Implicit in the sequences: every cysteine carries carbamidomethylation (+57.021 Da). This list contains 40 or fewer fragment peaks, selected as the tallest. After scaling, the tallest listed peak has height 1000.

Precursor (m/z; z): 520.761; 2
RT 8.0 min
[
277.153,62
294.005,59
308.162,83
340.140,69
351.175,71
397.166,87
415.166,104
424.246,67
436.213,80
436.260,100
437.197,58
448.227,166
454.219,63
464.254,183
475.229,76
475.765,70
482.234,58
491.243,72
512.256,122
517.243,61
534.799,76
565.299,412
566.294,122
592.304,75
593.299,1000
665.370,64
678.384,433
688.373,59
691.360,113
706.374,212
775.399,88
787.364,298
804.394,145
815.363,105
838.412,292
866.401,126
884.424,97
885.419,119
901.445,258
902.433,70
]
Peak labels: no ion series assigned
Shortlist: not identified

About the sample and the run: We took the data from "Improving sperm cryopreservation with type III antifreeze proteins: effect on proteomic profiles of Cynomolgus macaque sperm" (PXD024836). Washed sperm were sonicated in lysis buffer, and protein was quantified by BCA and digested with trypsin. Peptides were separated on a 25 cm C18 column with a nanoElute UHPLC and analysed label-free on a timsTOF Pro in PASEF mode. The proteins had been digested by trypsin. Data were collected on timsTOF Pro.